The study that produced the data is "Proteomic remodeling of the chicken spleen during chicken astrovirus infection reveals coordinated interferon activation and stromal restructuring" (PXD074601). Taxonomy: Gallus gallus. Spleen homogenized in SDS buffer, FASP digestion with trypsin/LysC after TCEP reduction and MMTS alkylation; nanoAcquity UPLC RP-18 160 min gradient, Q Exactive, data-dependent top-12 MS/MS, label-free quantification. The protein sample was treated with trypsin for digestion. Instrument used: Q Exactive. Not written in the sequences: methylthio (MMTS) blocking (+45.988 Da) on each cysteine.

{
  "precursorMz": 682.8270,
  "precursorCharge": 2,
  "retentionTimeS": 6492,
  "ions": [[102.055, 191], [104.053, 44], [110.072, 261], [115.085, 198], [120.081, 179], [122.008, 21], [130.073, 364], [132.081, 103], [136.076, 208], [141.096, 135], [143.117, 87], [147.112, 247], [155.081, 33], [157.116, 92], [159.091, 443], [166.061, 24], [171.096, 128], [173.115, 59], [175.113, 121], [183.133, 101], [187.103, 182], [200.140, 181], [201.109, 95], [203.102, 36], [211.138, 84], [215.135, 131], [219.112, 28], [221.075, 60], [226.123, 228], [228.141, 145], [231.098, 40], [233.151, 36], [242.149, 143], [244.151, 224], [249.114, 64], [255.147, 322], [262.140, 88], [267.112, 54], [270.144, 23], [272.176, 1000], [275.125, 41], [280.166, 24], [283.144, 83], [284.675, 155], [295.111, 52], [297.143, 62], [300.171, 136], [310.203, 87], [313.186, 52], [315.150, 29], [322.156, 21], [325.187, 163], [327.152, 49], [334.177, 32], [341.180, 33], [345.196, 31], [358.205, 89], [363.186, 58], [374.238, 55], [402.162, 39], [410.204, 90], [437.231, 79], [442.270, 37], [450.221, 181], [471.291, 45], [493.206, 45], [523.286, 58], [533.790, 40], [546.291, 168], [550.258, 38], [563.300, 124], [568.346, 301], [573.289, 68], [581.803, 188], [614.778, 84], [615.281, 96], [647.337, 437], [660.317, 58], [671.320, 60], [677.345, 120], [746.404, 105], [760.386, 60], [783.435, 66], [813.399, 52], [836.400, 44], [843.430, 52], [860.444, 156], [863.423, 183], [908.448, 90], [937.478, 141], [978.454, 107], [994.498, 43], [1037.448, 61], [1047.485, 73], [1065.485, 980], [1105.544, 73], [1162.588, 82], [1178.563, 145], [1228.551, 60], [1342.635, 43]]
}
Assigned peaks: 147.11 = y1, 159.09 = W immonium, 262.14 = y2, 272.18 = a2, 300.17 = b2, 363.19 = y3, 450.22 = y4, 563.30 = y5, 660.32 = y6-NH3, 677.35 = y6, 863.42 = y7, 978.45 = y8, 1047.49 = y9-H2O, 1065.49 = y9, 1178.56 = y10
Candidate: WISDWNLSTDK
How sure: very high
Modifications: none
Theoretical neutral mass: 1363.6408 Da
Matched intensity: 32%
Bonds covered: 10 of 10
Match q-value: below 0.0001
Protein's organism: Gallus gallus
Precursor neutral mass: 1363.639 Da
Order not shown by the fragments: none
Likely co-fragmented peptide: AGIANLYGIAGSTNVTGDQVK, charge 3, m/z 683.69; its peaks: 242.15 = b3, 313.19 = b4, 374.24 = y3, 546.29 = y5, 647.34 = y6, 746.40 = y7, 860.44 = y8, 1105.54 = y11